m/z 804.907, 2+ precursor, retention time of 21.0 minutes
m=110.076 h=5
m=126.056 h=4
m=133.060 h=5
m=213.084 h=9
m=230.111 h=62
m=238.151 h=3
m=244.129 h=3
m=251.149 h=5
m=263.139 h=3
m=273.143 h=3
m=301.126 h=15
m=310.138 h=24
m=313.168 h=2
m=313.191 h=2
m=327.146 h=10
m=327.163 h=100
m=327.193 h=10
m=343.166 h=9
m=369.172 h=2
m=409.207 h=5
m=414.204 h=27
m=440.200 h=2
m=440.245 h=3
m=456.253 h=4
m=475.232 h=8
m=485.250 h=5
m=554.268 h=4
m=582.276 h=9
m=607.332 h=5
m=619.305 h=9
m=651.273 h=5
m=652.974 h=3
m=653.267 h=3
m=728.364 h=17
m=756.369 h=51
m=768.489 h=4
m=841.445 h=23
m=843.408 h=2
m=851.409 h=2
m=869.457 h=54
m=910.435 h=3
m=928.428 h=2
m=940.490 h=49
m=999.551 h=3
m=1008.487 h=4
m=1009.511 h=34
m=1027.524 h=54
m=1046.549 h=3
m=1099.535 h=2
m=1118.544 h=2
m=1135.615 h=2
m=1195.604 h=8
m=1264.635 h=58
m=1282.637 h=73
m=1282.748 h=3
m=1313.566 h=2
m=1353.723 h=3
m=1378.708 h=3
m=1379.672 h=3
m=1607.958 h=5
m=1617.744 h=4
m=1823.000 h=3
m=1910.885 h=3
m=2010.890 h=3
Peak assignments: y1+ +N 133.060 | y2+ +P 230.111 | y3+ +P 327.163 | y4+ +S 414.204 | b3+ +VDQ 343.166 | b4+ +I 456.253 | b5+ +Y 619.305 | b6+ +H 756.369 | b7+ +L 869.457 | b8+ +A 940.490 | b9+ +S 1027.524 | b11+ +PA 1195.604 | b12+ +S 1282.637 | b13+ +P 1379.672 | y2-NH3+ 213.084 | y3-NH3+ 310.138 | b9-H2O+ 1009.511 | b10-NH3++ 554.268 | b12-H2O+ 1264.635 | int HL 251.149 | int YHLA 485.250
Interpretation: VDQIYHLASPASPPN
Conf.: 0.99
Other possibilities: none in contention
Mods: none
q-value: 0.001
Protein match: UDP-glucuronic acid decarboxylase 1 (UXS1, Q8NBZ7)
Location: 153-167
Neutral mass: 1607.799 Da
Residues the ladder does not order: V1-Q3, P10-A11

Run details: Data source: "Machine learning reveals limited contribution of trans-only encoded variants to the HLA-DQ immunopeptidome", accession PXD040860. The sample is from Homo sapiens. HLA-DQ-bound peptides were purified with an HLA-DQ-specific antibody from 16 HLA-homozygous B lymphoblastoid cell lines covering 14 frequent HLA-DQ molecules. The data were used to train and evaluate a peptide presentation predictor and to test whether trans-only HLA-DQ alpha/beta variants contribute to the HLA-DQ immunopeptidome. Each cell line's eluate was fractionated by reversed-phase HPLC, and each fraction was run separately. Sample conditions: run type: fraction series; strain: IHW09043; material: HLA-homozygous B lymphoblastoid cells; medium: RPMI with 15% fetal bovine serum and sodium pyruvate; extract: HLA-DQ-bound peptides (SPVL3 antibody affinity eluate); fraction: RP-HPLC fraction 20. The analysis was done without digesting the sample with a protease. Mass spectrometer: TripleTOF 5600.